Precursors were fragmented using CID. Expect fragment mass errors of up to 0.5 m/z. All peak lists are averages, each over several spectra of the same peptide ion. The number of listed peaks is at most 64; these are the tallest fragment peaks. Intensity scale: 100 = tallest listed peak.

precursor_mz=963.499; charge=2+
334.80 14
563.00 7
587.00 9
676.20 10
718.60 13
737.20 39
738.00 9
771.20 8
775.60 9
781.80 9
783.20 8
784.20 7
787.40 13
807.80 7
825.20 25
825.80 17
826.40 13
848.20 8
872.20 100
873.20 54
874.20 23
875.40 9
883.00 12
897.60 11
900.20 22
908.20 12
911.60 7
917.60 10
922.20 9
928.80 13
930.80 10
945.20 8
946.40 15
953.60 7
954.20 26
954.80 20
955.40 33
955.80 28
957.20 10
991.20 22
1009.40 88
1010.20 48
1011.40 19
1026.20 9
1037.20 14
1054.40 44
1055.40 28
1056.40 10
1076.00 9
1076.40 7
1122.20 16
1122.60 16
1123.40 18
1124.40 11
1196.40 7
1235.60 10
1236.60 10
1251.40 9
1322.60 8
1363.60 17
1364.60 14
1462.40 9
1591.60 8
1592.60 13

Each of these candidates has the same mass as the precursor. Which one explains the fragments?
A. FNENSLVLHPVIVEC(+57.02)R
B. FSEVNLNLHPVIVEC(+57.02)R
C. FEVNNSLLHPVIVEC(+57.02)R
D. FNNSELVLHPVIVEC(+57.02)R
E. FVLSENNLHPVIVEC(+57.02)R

Best fit: C
Matches (b and y ions) = 12 for A, 14 for B, 16 for C, 12 for D and 14 for E.

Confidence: 99%
Ion assignments:
334.80  y2
563.00  y4
587.00  b5-NH3
676.20  y5
787.40  b7-NH3 or b14-H2O++
872.20  y7
873.20  y7 isotope
900.20  b8-NH3
954.20  parent-H2O++
955.40  parent-NH3++
1009.40  y8
1054.40  b9
1055.40  b9 isotope
1122.60  y9
1235.60  y10
1322.60  y11
1363.60  b12
1364.60  b12 isotope
1591.60  b14